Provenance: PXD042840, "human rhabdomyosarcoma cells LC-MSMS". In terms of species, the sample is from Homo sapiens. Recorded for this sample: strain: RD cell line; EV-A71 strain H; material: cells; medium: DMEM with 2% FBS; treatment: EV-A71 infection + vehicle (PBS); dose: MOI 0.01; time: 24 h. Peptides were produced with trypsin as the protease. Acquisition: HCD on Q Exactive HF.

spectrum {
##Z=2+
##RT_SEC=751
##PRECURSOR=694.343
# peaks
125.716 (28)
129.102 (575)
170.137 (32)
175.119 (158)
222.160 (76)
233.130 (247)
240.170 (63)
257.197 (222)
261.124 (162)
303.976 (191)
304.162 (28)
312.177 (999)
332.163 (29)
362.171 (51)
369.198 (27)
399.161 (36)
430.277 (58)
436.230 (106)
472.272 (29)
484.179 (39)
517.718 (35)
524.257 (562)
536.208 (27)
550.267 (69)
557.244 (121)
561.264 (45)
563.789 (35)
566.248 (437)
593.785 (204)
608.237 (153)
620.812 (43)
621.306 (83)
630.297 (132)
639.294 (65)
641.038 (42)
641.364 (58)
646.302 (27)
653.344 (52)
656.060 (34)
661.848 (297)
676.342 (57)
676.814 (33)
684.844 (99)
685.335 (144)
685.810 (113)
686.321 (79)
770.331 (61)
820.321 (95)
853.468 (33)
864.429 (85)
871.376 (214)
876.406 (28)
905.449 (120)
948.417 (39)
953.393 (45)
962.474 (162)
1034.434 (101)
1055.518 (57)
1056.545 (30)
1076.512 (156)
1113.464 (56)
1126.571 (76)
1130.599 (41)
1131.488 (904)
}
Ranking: {"KKPYTMDPDHR": "99%"}
Theoretical neutral mass: 1386.6714 Da
Intensity explained: 59%
Cleavages seen: 8 of 10
Protein match: AP-3 complex subunit beta-1 (AP3B1, O00203)
Residues: 288-298
Species: Homo sapiens
Precursor neutral mass: 1386.671 Da
What each peak is: 175.12: y1, 233.13: int. PY-CO, 240.17: b2-NH3, 257.20: b2, 261.12: int. PY, 312.18: y2, 362.17: int. PYT, 517.72: y8++, 524.26: y4, 557.24: y9-H2O++, 566.25: y9++, 608.24: int. PYTMD, 630.30: y10++, 685.34: prec-H2O++, 770.33: y6, 864.43: b7, 871.38: y7, 1034.43: y8, 1076.51: b9, 1131.49: y9